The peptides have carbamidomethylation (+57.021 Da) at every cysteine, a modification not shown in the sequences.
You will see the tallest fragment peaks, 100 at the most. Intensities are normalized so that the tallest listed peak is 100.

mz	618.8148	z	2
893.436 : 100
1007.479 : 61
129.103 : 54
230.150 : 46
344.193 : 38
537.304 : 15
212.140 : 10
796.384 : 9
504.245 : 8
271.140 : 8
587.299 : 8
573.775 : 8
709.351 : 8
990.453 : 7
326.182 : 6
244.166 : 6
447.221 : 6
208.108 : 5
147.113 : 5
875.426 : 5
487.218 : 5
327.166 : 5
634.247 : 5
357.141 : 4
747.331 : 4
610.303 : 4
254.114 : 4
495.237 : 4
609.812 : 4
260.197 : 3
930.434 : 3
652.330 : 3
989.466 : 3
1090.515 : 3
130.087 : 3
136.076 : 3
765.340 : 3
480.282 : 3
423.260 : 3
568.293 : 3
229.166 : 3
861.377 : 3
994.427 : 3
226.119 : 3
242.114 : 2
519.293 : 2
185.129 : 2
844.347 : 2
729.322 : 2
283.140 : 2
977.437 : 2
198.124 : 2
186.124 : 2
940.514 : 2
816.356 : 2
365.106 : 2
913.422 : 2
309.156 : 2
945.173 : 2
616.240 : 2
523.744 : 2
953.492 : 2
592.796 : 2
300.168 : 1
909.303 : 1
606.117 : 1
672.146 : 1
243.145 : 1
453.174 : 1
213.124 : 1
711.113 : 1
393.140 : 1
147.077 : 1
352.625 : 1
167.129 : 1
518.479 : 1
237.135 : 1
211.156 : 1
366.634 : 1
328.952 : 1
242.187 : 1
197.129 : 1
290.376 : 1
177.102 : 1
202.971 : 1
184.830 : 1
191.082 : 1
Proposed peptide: TKNPSGDGGYLK
Certainty: 0.99
Mods: none; Theoretical neutral mass: 1235.6146 Da; Mass error: +0.3 ppm; Explained intensity: 78%; Cleavages seen: 11 of 11; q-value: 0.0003; From protein: 1,3-beta-glucanosyltransferase PGA4 (PGA4, Q5AJY5)
Peak labels: 129.103 [y1-H2O] | 130.087 [y1-NH3] | 136.076 [imm(Y)] | 147.113 [y1] | 212.140 [b2-H2O] | 213.124 [b2-NH3] | 230.150 [b2] | 242.114 [internal-PSG] | 242.187 [y2-H2O] | 243.145 [internal-KN] | 260.197 [y2] | 326.182 [b3-H2O] | 327.166 [b3-NH3] | 344.193 [b3] | 357.141 [internal-PSGD] | 393.140 [internal-DGGY] | 423.260 [y3] | 447.221 [y9(2+)] | 480.282 [y4] | 495.237 [y10-H2O(2+)] | 504.245 [y10(2+)] | 537.304 [y5] | 568.293 [y11(2+)] | 609.812 [p-H2O(2+)] | 610.303 [p-NH3(2+)] | 652.330 [y6] | 709.351 [y7] | 796.384 [y8] | 875.426 [y9-H2O] | 893.436 [y9] | 977.437 [b10] | 989.466 [y10-H2O] | 990.453 [y10-NH3] | 1007.479 [y10] | 1090.515 [b11]

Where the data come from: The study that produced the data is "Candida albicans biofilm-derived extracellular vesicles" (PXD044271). The sample was taken from Candida albicans. Sample conditions: strain: SC5314; material: biofilm-derived extracellular vesicles; medium: RPMI 1640 with HEPES; time: 48 h biofilm growth. The proteins were cleaved with trypsin. Instrument | Q Exactive HF.